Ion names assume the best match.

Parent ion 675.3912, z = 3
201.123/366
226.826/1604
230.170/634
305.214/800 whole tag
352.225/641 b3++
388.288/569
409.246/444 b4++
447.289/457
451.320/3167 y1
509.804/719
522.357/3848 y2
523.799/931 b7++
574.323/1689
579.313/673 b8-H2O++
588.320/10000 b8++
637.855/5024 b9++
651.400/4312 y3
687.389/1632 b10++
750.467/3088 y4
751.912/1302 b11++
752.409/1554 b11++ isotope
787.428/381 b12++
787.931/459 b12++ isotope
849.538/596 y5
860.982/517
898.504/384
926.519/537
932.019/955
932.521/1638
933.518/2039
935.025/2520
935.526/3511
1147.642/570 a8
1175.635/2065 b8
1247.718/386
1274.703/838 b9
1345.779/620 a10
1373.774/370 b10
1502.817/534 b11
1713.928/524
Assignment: (+304.21)-RIQ(+0.98)NAGTEVVEAK(+304.21) (85%) or (+304.21)-RIQN(+0.98)AGTEVVEAK(+304.21) (10%)
Positional isomers that this scan does not fully resolve.
Modified residues: a TMTpro tag on the N-terminus, deamidation on Q3 and a TMTpro tag on K13
Chemical formula: C75[13C]14H152N20[15N]4O28
Theoretical neutral mass: 2023.1559 Da
Error: -2.0 ppm
Share of listed intensity explained: 70%
Bonds covered: 8 of 12
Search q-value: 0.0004
Measured neutral mass: 2023.152 Da

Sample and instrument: The enzyme used for digestion was trypsin. What were the spectra measured on? Orbitrap Fusion Lumos.